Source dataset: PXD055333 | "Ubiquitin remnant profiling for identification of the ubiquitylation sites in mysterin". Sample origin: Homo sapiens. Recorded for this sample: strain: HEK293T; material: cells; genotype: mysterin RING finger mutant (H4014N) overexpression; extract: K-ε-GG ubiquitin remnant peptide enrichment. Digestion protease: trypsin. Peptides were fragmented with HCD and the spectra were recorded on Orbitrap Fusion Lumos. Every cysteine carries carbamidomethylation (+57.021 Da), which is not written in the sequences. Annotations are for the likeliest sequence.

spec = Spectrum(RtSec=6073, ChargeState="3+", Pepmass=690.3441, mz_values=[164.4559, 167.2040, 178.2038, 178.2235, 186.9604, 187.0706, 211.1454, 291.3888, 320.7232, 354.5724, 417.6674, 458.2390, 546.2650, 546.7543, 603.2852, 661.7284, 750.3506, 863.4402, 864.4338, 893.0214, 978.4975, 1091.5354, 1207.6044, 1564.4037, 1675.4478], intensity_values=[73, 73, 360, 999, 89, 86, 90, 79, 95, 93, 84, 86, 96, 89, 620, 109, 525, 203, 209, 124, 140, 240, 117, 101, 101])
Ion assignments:
| m/z | ion |
|---|---|
| 546.2650 | y(5) |
| 603.2852 | y(6) |
| 750.3506 | y(7) |
| 863.4402 | y(8) |
| 1091.5354 | y(10) |
| 978.4975 | b(9) |
Hits:
  GLGEFTPLYPMLFGGGQER (0.90)
Mods: none | Molecular formula: C95H141N23O27S | Monoisotopic mass: 2068.0088 Da | Error: +0.8 ppm | Share of listed intensity explained: 37% | Bonds covered: 5 of 18 | Source protein: Selenocysteine lyase (SCLY, Q96I15) | Organism: Homo sapiens